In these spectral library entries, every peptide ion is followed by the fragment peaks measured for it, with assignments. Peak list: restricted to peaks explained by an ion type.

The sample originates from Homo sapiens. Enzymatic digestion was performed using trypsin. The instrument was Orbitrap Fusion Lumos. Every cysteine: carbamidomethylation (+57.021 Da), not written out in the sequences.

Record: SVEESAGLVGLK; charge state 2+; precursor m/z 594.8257
129.1020 / 248 (y1-H2O)
130.0863 / 59 (y1-NH3)
143.1175 / 64 (internal-GL-CO)
147.1125 / 121 (y1)
159.1125 / 999 (a2)
169.0973 / 31 (b2-H2O)
171.1128 / 52 (internal-GL)
187.1076 / 295 (b2)
201.1230 / 74 (internal-VE-CO)
229.1180 / 81 (internal-VE)
231.0974 / 46 (internal-EE-CO)
241.0819 / 62 (internal-EE-H2O)
259.0921 / 69 (internal-EE)
316.1502 / 76 (b3)
317.2186 / 198 (y3)
416.2881 / 152 (y4)
445.1965 / 30 (b4)
529.3729 / 49 (y5)
586.3984 / 138 (y6)
657.4282 / 116 (y7)
744.4601 / 320 (y8)
855.4956 / 36 (y9-H2O)
873.5010 / 282 (y9)
984.5308 / 91 (y10-H2O)
1002.5430 / 505 (y10)
Estimated confidence: 99%